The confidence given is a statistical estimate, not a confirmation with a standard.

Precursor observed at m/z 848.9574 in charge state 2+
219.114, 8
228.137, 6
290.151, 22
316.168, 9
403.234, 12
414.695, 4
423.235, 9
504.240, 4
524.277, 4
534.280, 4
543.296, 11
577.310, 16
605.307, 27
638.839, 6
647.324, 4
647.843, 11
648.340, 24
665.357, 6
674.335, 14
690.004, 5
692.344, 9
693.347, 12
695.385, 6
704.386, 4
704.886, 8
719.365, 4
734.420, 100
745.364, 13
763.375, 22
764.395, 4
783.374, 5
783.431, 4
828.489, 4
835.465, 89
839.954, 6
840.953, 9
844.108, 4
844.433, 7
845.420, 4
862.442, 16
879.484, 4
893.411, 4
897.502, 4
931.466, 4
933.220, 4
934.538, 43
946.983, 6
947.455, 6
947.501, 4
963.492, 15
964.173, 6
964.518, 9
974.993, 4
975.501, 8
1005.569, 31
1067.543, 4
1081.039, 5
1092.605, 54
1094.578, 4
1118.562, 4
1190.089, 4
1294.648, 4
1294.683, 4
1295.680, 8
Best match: AFALW[+15.9949]SAVTPLTFTR (confidence 90%)
Precursor mass error: +1.1 ppm
Intensity explained: 72%
Observed mass: 1695.900 Da
Ions assigned:
mz,ion
734.420,y6
835.465,y7
1092.605,y10
934.538,y8
1005.569,y9
605.307,b5
290.151,b3
763.375,b7
577.310,a5
862.442,b8
963.492,b9
674.335,b6-H2O
745.364,b7-H2O
403.234,b4
647.843,y11 2+
423.235,y3
316.168,int. LW[+15.9949]
692.344,b6
219.114,b2
844.433,b8-H2O
839.954,precursor-H2O 2+
638.839,y11-H2O 2+
695.385,y12-H2O 2+
524.277,y4
1294.683,y11
704.386,y12 2+

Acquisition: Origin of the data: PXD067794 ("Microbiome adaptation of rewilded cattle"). Sample: Bos taurus. The study examines the gut microbiome of a herd of rewilded cattle foraging on forest plants, grasses and seaweeds, using metagenomics, metaproteomics and plant DNA sequencing. Faecal samples from one collection period were analysed by metaproteomics to see which forages are digested and how microbial functions look. Experimental condition: material: feces; setting: rewilded free-ranging herd, forest and coastal foraging; extract: microbial cell protein, in-gel tryptic digest. The digesting enzyme was trypsin. Run on timsTOF Pro.